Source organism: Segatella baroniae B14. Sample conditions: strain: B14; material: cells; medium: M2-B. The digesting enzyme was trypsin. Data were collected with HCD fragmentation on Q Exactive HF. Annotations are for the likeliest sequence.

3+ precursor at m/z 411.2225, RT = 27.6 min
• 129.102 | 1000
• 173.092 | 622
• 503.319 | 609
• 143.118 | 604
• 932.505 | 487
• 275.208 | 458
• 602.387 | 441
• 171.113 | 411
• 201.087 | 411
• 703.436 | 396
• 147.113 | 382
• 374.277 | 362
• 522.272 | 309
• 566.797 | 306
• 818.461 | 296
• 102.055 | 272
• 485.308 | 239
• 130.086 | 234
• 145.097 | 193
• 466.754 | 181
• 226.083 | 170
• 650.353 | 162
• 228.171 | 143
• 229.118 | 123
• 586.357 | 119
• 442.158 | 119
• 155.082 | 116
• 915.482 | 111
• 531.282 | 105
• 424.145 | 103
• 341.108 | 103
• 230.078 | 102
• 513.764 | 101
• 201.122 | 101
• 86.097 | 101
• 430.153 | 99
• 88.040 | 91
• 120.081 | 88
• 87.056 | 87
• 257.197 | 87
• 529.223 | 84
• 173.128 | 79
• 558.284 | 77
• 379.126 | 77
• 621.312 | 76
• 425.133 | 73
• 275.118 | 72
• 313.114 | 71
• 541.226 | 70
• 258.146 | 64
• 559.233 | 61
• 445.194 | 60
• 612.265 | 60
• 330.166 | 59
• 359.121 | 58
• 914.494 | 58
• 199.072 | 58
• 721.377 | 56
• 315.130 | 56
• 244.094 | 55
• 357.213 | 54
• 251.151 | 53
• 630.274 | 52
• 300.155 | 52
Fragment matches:
m/z 147.113: y1 +K
m/z 275.208: y2 +K
m/z 374.277: y3 +V
m/z 503.319: y4 +E
m/z 602.387: y5 +V
m/z 703.436: y6 +T
m/z 818.461: y7 +D
m/z 932.505: y8 +N
m/z 466.754: y8^2
m/z 531.282: y9^2 +E
m/z 566.797: y10^2 +A
m/z 171.113: b2 +VA
m/z 300.155: b3 +E
m/z 529.223: b5 +ND
m/z 630.274: b6 +T
m/z 129.102: y1-H2O
m/z 130.086: y1-NH3
m/z 257.197: y2-H2O
m/z 485.308: y4-H2O
m/z 914.494: y8-H2O
m/z 915.482: y8-NH3
m/z 522.272: y9-H2O^2
m/z 558.284: y10-NH3^2
m/z 612.265: b6-H2O
m/z 143.118: a2
m/z 173.092: int(AE-CO)
m/z 173.128: int(TV-CO)
m/z 201.087: int(AE)
m/z 201.122: int(TV)
m/z 226.083: int(EN-H2O)
m/z 228.171: int(VK)
m/z 229.118: int(VE)
m/z 230.078: int(ND)
m/z 244.094: int(EN)
m/z 315.130: int(AEN)
m/z 330.166: int(TVE)
m/z 341.108: int(END-H2O)
m/z 357.213: int(EVK)
m/z 359.121: int(END)
m/z 445.194: int(DTVE)
m/z 87.056: immonium N
m/z 88.040: immonium D
m/z 102.055: immonium E
Candidates:
  VAENDTVEVKK: confident
Modifications: none
Molecular formula: C52H90N14O20
Calculated monoisotopic mass: 1230.6456 Da
Matched intensity: 84%
Bonds covered: 10 of 10
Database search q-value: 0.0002
Neutral mass: 1230.646 Da